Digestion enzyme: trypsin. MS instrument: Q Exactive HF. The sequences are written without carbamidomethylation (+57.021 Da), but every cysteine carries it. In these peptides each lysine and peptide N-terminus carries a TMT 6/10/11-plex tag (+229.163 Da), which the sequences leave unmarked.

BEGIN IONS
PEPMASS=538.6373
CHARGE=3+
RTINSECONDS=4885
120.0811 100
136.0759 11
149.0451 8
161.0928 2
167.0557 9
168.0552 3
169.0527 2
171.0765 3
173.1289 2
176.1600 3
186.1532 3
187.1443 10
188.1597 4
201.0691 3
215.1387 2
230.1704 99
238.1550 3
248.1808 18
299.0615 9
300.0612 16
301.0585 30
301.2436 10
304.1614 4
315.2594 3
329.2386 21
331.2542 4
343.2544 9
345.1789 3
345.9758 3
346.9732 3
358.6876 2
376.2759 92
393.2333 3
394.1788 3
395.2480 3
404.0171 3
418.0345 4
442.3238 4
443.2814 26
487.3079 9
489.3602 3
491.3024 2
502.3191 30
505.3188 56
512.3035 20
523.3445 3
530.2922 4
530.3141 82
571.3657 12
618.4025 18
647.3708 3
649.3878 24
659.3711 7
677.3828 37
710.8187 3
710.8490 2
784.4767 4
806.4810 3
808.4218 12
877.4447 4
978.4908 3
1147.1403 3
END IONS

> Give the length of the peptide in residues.
The peptide is 10 residues long.

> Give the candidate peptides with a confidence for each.
VNSFMSTLEK [confident, 99%]

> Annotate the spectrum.
120.0811 -> imm F, 230.1704 -> tag ion, 376.2759 -> y1, 530.3141 -> b3, 505.3188 -> y2, 677.3828 -> b4, 502.3191 -> a3, 443.2814 -> b2, 649.3878 -> a4, 329.2386 -> b1, 512.3035 -> b3-H2O, 618.4025 -> y3, 808.4218 -> b5, 187.1443 -> internal TL-CO, 301.2436 -> a1, 487.3079 -> y2-H2O, 659.3711 -> b4-H2O, 877.4447 -> b6-H2O, 806.4810 -> y5, 978.4908 -> b7-H2O, 215.1387 -> internal TL